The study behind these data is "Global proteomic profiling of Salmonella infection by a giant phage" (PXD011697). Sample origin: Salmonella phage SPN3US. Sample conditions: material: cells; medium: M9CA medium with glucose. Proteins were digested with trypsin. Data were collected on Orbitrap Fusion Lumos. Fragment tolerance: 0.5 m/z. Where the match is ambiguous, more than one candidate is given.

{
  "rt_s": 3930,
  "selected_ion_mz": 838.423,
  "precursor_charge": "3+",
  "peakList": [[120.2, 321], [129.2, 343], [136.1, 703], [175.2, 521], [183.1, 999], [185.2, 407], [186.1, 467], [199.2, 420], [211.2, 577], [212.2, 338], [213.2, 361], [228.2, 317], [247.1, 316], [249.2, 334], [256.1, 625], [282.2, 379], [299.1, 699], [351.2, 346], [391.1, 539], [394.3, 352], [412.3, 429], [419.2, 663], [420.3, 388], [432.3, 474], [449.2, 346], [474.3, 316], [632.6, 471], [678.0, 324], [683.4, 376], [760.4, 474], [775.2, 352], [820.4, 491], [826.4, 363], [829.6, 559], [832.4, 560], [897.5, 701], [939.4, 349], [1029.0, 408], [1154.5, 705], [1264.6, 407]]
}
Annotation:
175.2	y1 +R
432.3	y4 +GAE
760.4	y7 +SLQ
897.5	y8 +H
449.2	y8^2
1154.5	y11 +GTV
678.0	y13^2 +TV
1029.0	y20^2
186.1	b2 +QG
299.1	b3 +I
832.4	prec-18^3
Putative peptide: QGISAGTNETSLTVGTVHSLQGAER
ID confidence: 90%
Other candidates: n/a
Explained intensity: 31%; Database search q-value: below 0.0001